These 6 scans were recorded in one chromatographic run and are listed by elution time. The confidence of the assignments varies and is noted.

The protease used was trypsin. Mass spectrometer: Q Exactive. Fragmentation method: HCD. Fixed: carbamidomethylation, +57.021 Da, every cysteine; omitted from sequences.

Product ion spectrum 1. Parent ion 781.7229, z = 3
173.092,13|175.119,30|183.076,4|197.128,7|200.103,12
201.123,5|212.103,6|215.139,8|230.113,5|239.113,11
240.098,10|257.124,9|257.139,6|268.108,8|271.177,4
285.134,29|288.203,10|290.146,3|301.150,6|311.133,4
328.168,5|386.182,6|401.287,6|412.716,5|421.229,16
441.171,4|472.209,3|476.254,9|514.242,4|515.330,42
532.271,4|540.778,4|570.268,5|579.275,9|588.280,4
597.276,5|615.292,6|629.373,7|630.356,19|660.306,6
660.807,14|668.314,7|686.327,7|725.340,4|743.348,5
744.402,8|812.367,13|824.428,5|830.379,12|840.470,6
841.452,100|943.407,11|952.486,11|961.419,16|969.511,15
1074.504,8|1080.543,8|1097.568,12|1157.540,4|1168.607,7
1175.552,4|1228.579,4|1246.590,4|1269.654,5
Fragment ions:
y1 +R	175.119
y2 +I	288.203
y3 +I	401.287
y4 +N	515.330
y5 +N(deam)	630.356
y6 +N	744.402
y7 +P	841.452
y7++	421.229
y8 +Q	969.511
y9 +Q	1097.568
y10 +A	1168.607
y11 +T	1269.654
b2 +FH	285.134
b3 +T	386.182
b4 +Q	514.242
b5 +T	615.292
b6 +A	686.327
b7 +G	743.348
b8 +S	830.379
b9 +M	961.419
b10 +L	1074.504
b11 +T	1175.552
b11++	588.280
b12 +A	1246.590
y2-NH3	271.177
y7-NH3	824.428
y7-NH3++	412.716
y8-NH3	952.486
y9-NH3	1080.543
y9-NH3++	540.778
b5-H2O	597.276
b6-H2O	668.314
b7-H2O	725.340
b8-H2O	812.367
b9-H2O	943.407
b9-H2O++	472.209
b11-H2O	1157.540
b11-H2O++	579.275
b12-H2O	1228.579
a2	257.139
internal-TA	173.092
internal-LT-H2O	197.128
internal-AQ	200.103
internal-PN	212.103
internal-LT	215.139
internal-TQ	230.113
internal-HT	239.113
internal-QQ	257.124
internal-QTA	301.150
internal-PNN(deam)N	441.171
Sequences that fit:
1. FHTQTAGSMLTAQQPNN(deam)NIIR (80%)
2. FHTQTAGSMLTAQQPNNN(deam)IIR (10%)
3. FHTQTAGSMLTAQQPN(deam)NNIIR (5%)
The site of the modification is ambiguous.

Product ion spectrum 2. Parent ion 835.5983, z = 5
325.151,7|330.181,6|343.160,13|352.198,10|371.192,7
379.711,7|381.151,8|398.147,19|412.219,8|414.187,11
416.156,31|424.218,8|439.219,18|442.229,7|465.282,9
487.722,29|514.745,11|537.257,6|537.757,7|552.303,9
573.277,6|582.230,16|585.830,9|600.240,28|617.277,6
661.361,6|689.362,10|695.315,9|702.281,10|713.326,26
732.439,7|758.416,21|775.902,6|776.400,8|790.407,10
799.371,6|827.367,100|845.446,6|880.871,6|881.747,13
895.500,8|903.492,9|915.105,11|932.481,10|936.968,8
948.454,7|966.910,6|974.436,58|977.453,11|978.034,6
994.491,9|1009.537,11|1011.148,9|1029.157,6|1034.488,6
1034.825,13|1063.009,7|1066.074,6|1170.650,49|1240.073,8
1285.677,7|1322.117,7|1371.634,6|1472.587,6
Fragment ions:
y3 +YEK	439.219
y4 +L	552.303
y5 +H	689.362
y6 +T	790.407
y7 +L	903.492
y10 +PGI	1170.650
y10++	585.830
y11 +D	1285.677
y13++ +HQ	775.902
y27+++	1034.488
b3 +HDY	416.156
b5 +PS	600.240
b6 +L	713.326
b7 +N	827.367
b7++	414.187
b8 +F	974.436
b8++	487.722
b9++ +V	537.257
b3-H2O	398.147
b5-H2O	582.230
b6-H2O	695.315
a7	799.371
internal-LTH	352.198
internal-QDH	381.151
internal-PSLN	412.219
internal-ILTH	465.282
b9++ iso1	537.757
y13++ iso1	776.400
y27+++ iso1	1034.825
Sequences that fit:
1. HDYPSLNFVATSTVFQQDHN(deam)GYTHQDPGILTHLYEK (75%)

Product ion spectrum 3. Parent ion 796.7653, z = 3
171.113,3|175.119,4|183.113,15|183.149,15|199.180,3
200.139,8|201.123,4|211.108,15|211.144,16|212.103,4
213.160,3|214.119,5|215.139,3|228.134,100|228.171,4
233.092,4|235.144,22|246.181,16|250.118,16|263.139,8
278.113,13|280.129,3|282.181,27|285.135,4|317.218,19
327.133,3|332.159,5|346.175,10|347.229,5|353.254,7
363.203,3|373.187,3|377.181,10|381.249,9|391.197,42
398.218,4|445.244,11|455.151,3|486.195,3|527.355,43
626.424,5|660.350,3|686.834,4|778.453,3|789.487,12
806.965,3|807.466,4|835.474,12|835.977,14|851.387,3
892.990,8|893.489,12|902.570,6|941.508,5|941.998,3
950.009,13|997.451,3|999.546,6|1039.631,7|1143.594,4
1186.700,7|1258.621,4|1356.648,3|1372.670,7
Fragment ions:
y2 +VK	246.181
y3 +A	317.218
y5 +PI	527.355
y6 +V	626.424
y7 +Y	789.487
y8 +I	902.570
y9 +H	1039.631
y10 +F	1186.700
y14++	778.453
y15++ +G	806.965
y16++ +G	835.474
y17++ +N(deam)	892.990
y18++ +N	950.009
y19++ +V	999.546
b2 +IN	228.134
b3 +Y	391.197
y2-H2O	228.171
b2-NH3	211.108
b3-H2O	373.187
a2	200.139
a3	363.203
internal-AV	171.113
internal-PI-CO	183.149
internal-PI	211.144
internal-VN	214.119
internal-YV-CO	235.144
internal-NY-CO	250.118
internal-YV	263.139
internal-NY	278.113
internal-PIA	282.181
internal-FH	285.135
internal-NYV	377.181
internal-VPIA	381.249
internal-IFH	398.218
y15++ iso1	807.466
y16++ iso1	835.977
y17++ iso1	893.489
Sequences that fit:
1. INYVNN(deam)GGGAQIFHIYVPIAVK (98%)
Modifications: deamidation on N6
Order taken from the database: I1-N2, G9-I12, P18-I19, V21-K22

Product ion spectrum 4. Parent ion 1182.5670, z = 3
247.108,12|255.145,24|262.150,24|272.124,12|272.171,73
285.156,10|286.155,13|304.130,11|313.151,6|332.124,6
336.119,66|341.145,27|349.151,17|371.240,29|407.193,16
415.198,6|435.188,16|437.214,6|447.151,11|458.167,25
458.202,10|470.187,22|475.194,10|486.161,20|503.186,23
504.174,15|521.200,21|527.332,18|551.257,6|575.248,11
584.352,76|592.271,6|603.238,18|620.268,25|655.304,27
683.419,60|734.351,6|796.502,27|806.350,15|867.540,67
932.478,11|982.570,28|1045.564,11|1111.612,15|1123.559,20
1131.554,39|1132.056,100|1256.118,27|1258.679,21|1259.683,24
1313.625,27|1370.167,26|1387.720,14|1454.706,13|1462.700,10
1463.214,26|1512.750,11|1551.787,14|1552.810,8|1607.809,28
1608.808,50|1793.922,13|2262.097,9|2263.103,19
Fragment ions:
y2 +PR	272.171
y3 +V	371.240
y5 +GV	527.332
y6 +G	584.352
y7 +V	683.419
y8 +I	796.502
y9 +A	867.540
y10 +D	982.570
y11 +E	1111.612
y12 +F	1258.679
y13 +E	1387.720
y15 +GY	1607.809
y21	2263.103
y21++	1132.056
y23++ +FT	1256.118
y24++ +D	1313.625
y25++ +I	1370.167
y26++ +W	1463.214
y27++ +V	1512.750
b3 +GQY	349.151
b5 +GD	521.200
b6 +V	620.268
b7 +W	806.350
y2-NH3	255.145
y26-NH3++	1454.706
b3-NH3	332.124
b5-H2O	503.186
b5-NH3	504.174
b6-NH3	603.238
a6	592.271
internal-GDV	272.124
internal-VW	286.155
internal-YGD	336.119
internal-WID	415.198
internal-YGDV	435.188
internal-GDVW	458.202
y12 iso1	1259.683
y15 iso1	1608.808
Sequences that fit:
1. GQYGDVWIDFTPN(deam)EEGKGYEFEDAIVGGVVPR via the M+1 peak (85%)
Modifications: deamidation on N13
Order taken from the database: G1-Y3, G4-D5, F10-T11, P12-K17, G18-Y19, G28-V29, P31-R32

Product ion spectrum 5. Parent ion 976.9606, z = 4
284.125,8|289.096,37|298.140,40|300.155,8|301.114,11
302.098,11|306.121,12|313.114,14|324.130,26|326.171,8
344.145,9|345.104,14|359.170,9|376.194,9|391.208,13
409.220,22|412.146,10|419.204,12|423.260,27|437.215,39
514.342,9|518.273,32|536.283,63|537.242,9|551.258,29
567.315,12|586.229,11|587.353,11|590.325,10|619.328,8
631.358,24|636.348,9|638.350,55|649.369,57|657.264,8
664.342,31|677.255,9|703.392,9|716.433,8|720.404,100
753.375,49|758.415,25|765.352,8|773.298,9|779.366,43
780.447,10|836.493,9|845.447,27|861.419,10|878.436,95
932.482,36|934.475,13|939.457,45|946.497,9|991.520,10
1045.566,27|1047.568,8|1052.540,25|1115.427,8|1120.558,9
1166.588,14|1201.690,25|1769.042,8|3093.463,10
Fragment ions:
y3 +YLK	423.260
y5 +GS	567.315
y6 +A	638.350
y7 +D	753.375
y8 +W	939.457
y9 +L	1052.540
y10 +N	1166.588
b3 +EHG	324.130
b4 +L	437.215
b5 +V	536.283
b6 +I	649.369
b7 +A	720.404
b9 +PE	946.497
b3-H2O	306.121
b4-H2O	419.204
b5-H2O	518.273
b6-H2O	631.358
a4	409.220
internal-CQ	289.096
internal-APE	298.140
internal-GED	302.098
internal-DLD	344.145
internal-PEACQ	586.229
Sequences that fit:
1. EHGLVIAPEACQGEDLDLLAETCESNLWDAGSYLK via the M+1 peak (90%)
Modifications: only the fixed ones
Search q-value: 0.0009
Order taken from the database: E1-G3, P8-E9, A10-S25, G31-S32, Y33-K35

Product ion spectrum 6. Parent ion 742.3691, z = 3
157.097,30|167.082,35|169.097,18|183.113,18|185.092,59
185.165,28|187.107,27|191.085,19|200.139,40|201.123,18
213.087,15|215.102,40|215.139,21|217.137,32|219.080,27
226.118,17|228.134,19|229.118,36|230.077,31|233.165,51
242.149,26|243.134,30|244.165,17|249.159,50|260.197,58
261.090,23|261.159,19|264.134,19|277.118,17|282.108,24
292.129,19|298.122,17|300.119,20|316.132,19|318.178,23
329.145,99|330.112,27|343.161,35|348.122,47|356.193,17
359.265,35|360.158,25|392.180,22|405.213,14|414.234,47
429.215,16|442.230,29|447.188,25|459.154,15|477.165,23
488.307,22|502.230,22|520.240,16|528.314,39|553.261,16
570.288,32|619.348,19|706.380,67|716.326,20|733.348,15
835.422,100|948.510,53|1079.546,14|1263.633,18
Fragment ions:
y2 +LK	260.197
y3 +V	359.265
y4 +E	488.307
y5 +M	619.348
y6 +S	706.380
y7 +E	835.422
y8 +I	948.510
y9 +M	1079.546
y11 +PS	1263.633
b2 +VD	215.102
b3 +N	329.145
b4 +I	442.230
b5 +Q	570.288
b6 +Y	733.348
b5-NH3	553.261
b6-NH3	716.326
a2	187.107
a4	414.234
internal-DPS-H2O	282.108
internal-PSM-H2O	298.122
internal-DPS	300.119
internal-PSM	316.132
internal-ESM-H2O	330.112
internal-DNI	343.161
internal-ESM	348.122
internal-NIQ	356.193
internal-MEV	360.158
internal-YLD	392.180
internal-IQY	405.213
internal-PSMI	429.215
internal-SMEV	447.188
internal-ESME	477.165
internal-QYLD	520.240
Sequences that fit:
1. VDNIQYLDPSMIESMEVLK via the M+1 peak (99%)
Modifications: none
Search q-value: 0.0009
Order taken from the database: V1-D2, L7-D8, P9-S10, L18-K19